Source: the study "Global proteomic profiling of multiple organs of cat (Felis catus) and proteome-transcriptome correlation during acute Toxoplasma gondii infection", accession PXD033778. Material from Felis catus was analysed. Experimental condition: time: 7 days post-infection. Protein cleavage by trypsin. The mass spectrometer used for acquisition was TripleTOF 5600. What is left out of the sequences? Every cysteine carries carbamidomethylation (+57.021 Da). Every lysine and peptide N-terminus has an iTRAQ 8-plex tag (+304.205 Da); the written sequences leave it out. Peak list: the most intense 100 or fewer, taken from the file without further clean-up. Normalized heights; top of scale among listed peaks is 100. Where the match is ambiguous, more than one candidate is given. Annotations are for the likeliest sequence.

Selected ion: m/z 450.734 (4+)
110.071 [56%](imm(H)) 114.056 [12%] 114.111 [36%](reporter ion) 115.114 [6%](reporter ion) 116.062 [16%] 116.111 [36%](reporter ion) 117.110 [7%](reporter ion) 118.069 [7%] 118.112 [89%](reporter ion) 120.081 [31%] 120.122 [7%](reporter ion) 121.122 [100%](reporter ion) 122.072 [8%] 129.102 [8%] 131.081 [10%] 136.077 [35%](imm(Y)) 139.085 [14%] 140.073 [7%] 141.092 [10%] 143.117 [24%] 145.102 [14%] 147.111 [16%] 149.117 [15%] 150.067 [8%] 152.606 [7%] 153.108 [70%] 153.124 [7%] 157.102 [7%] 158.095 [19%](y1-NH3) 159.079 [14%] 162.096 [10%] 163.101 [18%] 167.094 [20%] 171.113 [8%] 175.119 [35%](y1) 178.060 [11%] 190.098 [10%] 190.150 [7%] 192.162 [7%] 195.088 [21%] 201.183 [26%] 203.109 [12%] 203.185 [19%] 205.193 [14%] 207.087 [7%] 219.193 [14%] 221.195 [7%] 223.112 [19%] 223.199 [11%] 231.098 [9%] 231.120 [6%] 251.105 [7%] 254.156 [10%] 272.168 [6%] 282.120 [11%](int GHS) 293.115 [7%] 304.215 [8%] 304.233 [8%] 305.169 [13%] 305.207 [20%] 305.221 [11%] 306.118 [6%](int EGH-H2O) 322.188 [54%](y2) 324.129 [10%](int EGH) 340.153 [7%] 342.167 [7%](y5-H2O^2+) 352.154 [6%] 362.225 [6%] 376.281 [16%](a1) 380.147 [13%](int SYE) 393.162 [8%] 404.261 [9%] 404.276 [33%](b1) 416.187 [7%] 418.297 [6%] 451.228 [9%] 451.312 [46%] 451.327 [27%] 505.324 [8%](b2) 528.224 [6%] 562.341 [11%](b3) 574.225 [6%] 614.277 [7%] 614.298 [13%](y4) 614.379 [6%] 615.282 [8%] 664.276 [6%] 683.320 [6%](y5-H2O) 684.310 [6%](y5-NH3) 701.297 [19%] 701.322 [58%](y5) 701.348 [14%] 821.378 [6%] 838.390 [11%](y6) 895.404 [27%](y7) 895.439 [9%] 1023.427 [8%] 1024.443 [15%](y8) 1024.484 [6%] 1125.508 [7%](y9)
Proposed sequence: VTGLTEGHSYEFR, probability 0.99
Mods: only the fixed ones; Elemental formula: C73[13C]7H122N21[15N]O25; Intensity explained: 46%; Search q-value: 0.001; From protein: Titin (TTN, A0ABI8A553); Position in protein: 27106-27118; Species: Felis catus; Measured neutral mass: 1798.907 Da; Residues the ladder does not order: Y10-E11